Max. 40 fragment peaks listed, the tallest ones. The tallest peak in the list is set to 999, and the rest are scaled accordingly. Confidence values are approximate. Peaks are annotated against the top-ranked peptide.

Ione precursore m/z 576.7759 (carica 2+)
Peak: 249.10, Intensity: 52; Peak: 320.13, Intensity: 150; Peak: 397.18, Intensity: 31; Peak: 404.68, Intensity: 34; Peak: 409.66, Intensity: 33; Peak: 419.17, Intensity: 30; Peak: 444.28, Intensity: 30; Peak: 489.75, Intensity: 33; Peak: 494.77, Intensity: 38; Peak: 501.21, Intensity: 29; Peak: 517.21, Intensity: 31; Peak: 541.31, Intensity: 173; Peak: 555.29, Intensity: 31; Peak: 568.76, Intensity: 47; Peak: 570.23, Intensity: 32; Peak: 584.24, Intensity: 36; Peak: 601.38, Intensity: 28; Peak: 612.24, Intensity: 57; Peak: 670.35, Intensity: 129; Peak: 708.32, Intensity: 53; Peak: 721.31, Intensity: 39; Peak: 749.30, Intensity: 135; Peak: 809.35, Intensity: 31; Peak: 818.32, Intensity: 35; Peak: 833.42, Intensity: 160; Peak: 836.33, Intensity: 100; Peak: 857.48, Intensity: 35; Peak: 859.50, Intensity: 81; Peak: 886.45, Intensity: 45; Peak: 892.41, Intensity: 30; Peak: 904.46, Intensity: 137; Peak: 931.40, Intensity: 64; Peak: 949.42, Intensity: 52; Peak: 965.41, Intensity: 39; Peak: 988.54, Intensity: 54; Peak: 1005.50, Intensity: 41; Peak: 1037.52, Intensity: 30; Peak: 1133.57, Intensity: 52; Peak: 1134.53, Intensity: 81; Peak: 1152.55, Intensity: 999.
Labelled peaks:
ion	m/z
b2	249.10
b3	320.13
b7-H2O 2+	409.66
int(HAYE)	501.21
int(YEHS)	517.21
y5	541.31
b5	612.24
y6	670.35
a6	721.31
b6	749.30
b7-H2O	818.32
y7	833.42
b7	836.33
y8-H2O	886.45
y8	904.46
b8	949.42
p	1152.55
Candidate sequences: {"(pyro)-QHAYEHSLGK": "99%"}
PTMs: cyclisation to pyroglutamate on the N-terminus
Elemental formula: C51H73N15O16
Error: +1.1 ppm
Matched intensity: 71%
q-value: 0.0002
Organism: Homo sapiens
Neutral mass: 1151.537 Da
Order not fixed by the main ion series: Q1-H2, G9-K10

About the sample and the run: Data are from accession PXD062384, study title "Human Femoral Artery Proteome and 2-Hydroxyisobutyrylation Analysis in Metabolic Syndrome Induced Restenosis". Biological source: Homo sapiens. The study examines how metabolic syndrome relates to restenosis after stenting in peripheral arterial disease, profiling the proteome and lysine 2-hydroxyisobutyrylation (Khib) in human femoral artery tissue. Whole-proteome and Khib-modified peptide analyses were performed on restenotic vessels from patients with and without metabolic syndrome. Proteins were subjected to digestion with trypsin. Instrument of acquisition: timsTOF Pro. These are deconvoluted peaks, so an ion of higher charge, the precursor included, can appear at its 1+ m/z.